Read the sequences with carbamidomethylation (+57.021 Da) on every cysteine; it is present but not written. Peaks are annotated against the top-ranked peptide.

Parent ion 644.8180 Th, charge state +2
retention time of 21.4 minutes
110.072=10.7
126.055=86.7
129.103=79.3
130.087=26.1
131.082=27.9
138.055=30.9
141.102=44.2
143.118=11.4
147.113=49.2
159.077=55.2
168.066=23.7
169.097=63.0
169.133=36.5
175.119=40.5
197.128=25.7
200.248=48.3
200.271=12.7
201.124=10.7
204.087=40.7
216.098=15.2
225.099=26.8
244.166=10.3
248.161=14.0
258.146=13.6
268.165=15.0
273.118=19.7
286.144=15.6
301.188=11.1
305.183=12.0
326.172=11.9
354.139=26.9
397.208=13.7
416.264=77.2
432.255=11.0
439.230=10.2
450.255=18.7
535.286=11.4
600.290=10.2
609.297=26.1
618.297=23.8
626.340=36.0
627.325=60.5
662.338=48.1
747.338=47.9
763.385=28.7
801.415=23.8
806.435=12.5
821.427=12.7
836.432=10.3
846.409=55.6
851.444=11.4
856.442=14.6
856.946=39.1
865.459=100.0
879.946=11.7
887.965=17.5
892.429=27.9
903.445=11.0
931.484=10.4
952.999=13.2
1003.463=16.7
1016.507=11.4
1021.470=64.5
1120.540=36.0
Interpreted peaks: y_1 +K = 147.113; y_2 +T = 248.161; y_4 +TT = 450.255; y_6 +PD = 662.338; y_7 +T = 763.385; y_8 +E = 892.429; y_9 +E = 1021.470; y_10 +V = 1120.540; y_11²⁺ +P = 609.297; b_2 +AP = 169.097; b_3 +V = 268.165; b_4 +E = 397.208; y_1-H2O = 129.103; y_1-NH3 = 130.087; y_9-H2O = 1003.463; y_11-H2O²⁺ = 600.290; a_2 = 141.102; internal PVE = 326.172
Sequence: APVEETPDTTTK
Probability: 0.99
Elemental formula: C54H89N13O23; Error: +1.6 ppm; Bonds covered: 9 of 11; Protein's organism: Tenebrio molitor; Observed mass: 1287.621 Da

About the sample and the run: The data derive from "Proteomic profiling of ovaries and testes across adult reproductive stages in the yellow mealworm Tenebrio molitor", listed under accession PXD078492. The sample material stems from Tenebrio molitor. The sample: material: ovary; time: 1 days post-eclosion. Protease for the digest: trypsin. Fragment spectra were generated by HCD and measured on Q Exactive HF.